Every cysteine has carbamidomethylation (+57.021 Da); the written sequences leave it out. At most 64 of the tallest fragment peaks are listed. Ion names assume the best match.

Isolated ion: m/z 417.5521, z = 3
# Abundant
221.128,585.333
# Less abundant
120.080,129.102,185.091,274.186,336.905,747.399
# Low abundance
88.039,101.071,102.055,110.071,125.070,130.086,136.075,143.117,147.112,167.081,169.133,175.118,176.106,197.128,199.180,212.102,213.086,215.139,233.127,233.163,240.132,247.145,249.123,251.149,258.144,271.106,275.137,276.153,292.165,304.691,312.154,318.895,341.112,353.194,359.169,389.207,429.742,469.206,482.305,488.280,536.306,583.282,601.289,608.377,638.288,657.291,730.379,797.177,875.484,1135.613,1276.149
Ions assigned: y1+ +K (147.11), y2+ +E (276.15), y4+ +FL (536.31), y6+ +PN (747.40), y7+ +K (875.48), y9+ +PY (1135.61), b2+ +DP (213.09), b5+ +YKP (601.29), y1-H2O+ (129.10), y1-NH3+ (130.09), y2-H2O+ (258.14), y6-NH3+ (730.38), y7-NH3++ (429.74), b5-H2O+ (583.28), a1+ (88.04), a2+ (185.09), PNF internal (359.17), Imm-E (102.06), Imm-F (120.08), Imm-Y (136.08)
Top hit: DPYKPNFLEK
ID confidence: 99%
PTMs: none | Theoretical neutral mass: 1249.6343 Da | Error: +0.1 ppm | Bond coverage: 8 of 9 | Observed mass: 1249.634 Da | Residues whose order the peaks leave open: F7-L8

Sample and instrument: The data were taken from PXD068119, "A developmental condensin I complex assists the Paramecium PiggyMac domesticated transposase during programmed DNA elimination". The sample was prepared from Paramecium tetraurelia. Proximity-labelled proteins separated in gel; plugs destained, reduced (DTT), alkylated (IAA), trypsin digested, ZipTip desalted; nano-LC C18 98-min gradient on Q Exactive Plus, positive mode, Top20 HCD DDA. Digestion protease: trypsin.